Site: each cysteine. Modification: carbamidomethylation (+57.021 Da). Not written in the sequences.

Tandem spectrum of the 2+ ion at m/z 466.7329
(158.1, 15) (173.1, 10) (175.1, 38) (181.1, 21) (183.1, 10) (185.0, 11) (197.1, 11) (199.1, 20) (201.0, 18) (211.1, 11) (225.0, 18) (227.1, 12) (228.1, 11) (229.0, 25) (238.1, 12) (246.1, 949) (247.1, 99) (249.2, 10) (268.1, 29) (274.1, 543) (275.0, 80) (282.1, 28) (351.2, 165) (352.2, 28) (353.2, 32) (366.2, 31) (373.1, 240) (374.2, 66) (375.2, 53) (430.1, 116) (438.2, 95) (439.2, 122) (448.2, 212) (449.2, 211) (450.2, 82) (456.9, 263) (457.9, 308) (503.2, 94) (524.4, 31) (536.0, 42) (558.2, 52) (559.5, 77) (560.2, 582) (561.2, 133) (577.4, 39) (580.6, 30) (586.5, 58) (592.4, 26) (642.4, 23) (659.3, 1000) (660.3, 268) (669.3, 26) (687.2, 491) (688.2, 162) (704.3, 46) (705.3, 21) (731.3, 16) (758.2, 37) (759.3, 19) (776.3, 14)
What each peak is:
659.3 → y(6)
246.1 → a(2)
560.2 → y(5)
274.1 → b(2)
457.9 → precursor-H2O²⁺
660.3 → y(6)+i
373.1 → b(3)
561.2 → y(5)+i
430.1 → b(4)
503.2 → y(4)
374.2 → b(3)+i
375.2 → y(3)
558.2 → b(5)
175.1 → y(1)
758.2 → b(7)
759.3 → b(7)+i
Proposed peptides:
1. SWVGQAER (70%)
2. SWVGQEAR (25%)
The order of two neighbouring residues is in doubt.

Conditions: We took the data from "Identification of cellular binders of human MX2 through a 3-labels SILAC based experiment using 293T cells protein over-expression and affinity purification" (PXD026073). Sampled organism(s): Homo sapiens. Sample details: strain: 293T; material: cell lysate; extract: streptavidin affinity purification. Proteolytic enzyme: trypsin. Acquisition was done on LTQ Orbitrap Velos. Fragment m/z values are accurate only to about 0.5.